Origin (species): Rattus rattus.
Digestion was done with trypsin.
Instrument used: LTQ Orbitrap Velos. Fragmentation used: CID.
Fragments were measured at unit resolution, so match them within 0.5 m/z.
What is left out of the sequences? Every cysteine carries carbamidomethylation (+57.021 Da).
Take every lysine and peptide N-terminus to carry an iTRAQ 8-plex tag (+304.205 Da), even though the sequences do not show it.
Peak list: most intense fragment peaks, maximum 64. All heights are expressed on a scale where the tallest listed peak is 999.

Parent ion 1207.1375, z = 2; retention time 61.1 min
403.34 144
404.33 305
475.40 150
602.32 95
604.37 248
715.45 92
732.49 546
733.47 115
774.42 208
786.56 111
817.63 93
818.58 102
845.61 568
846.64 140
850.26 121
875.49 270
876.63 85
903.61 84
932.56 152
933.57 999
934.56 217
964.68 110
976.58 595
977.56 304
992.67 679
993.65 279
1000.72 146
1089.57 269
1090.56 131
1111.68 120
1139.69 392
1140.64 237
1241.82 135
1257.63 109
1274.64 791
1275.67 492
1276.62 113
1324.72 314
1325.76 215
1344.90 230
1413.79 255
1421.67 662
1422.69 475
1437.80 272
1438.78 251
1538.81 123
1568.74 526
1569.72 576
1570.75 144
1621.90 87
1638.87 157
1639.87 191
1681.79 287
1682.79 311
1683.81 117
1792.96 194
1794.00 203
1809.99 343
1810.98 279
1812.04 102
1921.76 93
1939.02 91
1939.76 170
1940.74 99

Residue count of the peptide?
The peptide is 19 residues long.

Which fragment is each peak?
403.34  y(3)
774.42  y(7)
875.49  y(8)
976.58  y(9)
1089.57  y(10)
1274.64  y(12)
1421.67  y(13)
1568.74  y(14)
1681.79  y(15)
1809.99  y(16)
1939.02  y(17)
404.33  b(1)
475.40  b(2)
604.37  b(3)
732.49  b(4)
845.61  b(5)
992.67  b(6)
1139.69  b(7)
1324.72  b(9)
1437.80  b(10)
1538.81  b(11)
1639.87  b(12)
1257.63  y(12)-NH3
1792.96  y(16)-NH3
715.45  b(4)-NH3
1621.90  b(12)-H2O
817.63  a(5)
964.68  a(6)
1111.68  a(7)
733.47  b(4) isotope
846.64  b(5) isotope
876.63  y(8) isotope
977.56  y(9) isotope
993.65  b(6) isotope
1090.56  y(10) isotope
1140.64  b(7) isotope
1275.67  y(12) isotope
1325.76  b(9) isotope
1422.69  y(13) isotope
1438.78  b(10) isotope
1569.72  y(14) isotope
1682.79  y(15) isotope
1794.00  y(16)-NH3 isotope
1810.98  y(16) isotope

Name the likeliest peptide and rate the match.
VAEQLFFGQITTGAQDDLR (very strong, 99%)

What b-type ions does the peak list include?
b1, b2, b3, b4, b5, b6, b7, b9, b10, b11 and b12.